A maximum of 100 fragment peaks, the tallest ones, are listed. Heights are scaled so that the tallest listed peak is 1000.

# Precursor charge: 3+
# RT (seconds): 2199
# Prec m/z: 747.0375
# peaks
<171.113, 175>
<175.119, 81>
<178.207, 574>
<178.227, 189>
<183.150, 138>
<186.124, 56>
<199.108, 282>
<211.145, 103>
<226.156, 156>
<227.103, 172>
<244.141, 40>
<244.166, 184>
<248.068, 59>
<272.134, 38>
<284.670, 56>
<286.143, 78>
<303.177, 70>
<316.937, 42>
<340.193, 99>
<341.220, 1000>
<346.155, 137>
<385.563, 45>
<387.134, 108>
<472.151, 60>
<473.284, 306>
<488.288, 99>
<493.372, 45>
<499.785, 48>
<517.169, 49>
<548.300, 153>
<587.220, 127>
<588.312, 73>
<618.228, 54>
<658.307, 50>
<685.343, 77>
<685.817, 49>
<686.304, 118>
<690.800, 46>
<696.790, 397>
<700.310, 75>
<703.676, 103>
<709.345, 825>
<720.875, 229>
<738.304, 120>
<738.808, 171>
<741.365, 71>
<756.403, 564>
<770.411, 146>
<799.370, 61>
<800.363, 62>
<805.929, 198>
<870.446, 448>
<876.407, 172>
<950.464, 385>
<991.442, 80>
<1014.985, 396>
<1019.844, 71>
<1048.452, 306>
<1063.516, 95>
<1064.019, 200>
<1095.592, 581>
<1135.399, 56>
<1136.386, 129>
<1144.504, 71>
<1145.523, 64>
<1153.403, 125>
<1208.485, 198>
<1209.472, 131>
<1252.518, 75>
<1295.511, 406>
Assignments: 175.119 = y1; 303.177 = y2; 473.284 = y4; 588.312 = y5; 756.403 = y7; 870.446 = y8; 1095.592 = y10; 548.300 = y10(2+); 720.875 = y13(2+); 770.411 = y14(2+); 805.929 = y15(2+); 950.464 = y17(2+); 1014.985 = y18(2+); 1063.516 = y19(2+); 709.345 = y19(3+); 211.145 = b2; 799.370 = b7; 685.343 = b12(2+); 286.143 = y5-NH3(2+); 183.150 = a2; 741.365 = parent-NH3(3+); 346.155 = C[Carbamidomethyl]GK internal; 387.134 = PEC[Carbamidomethyl] internal; 1064.019 = y19(2+)+i
Sequence: LPEC[Carbamidomethyl]EAVC[Carbamidomethyl]GKPKNPADAVQR (prob. 99%)
Calculated monoisotopic mass: 2238.0885 Da | Precursor mass error: +1.0 ppm | Intensity explained: 45% | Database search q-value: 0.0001 | Residues whose order the peaks leave open: C4-E5, C8-K10, P11-K12, P14-A15, A17-V18
Probable co-eluting peptide: TPSC[Carbamidomethyl]GDNC[Carbamidomethyl]NFPPK/2 at m/z 747.31, with 199.108 = b2; 244.166 = y2; 341.220 = y3; 488.288 = y4; 876.407 = y7; 1048.452 = y9; 1153.403 = b10; 1208.485 = y10; 1295.511 = y11

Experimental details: The sample originates from Macaca mulatta. Recorded for this sample: material: depleted plasma; health: cortical injury of primary motor cortex; time: 14 days after injury (before second infusion). Proteolytic enzyme: trypsin. Instrument and fragmentation method: Orbitrap Fusion Lumos, HCD.